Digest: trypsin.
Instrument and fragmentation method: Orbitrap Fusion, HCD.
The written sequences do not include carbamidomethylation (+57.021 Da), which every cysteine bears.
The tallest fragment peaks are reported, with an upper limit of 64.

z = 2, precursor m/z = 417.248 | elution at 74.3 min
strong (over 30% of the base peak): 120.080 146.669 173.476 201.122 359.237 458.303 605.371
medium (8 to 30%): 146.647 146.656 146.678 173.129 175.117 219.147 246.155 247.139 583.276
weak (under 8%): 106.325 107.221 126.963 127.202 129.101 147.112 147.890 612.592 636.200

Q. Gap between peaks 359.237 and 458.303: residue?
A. The gap comes to 99.066. The residue that fits is valine (V), residue mass 99.068.

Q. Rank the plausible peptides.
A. DLFVLAR (confidence 99%)

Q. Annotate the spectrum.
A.
* 201.122 = a2
* 605.371 = y5
* 120.080 = immonium F
* 458.303 = y4
* 359.237 = y3
* 175.117 = y1
* 219.147 = int FV-CO
* 247.139 = int FV
* 246.155 = y2

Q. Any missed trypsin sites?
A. Count: 0.

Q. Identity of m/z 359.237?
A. Peak at m/z 359.237, assigned y3: the last 3 residues (LAR), charge 1+.

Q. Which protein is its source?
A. AFG3 2 (ROHU_007316, A0A498MHN6), residues 274 to 280; number of other genes with the same peptide: 1.

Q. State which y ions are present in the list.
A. y1, y2, y3, y4 and y5.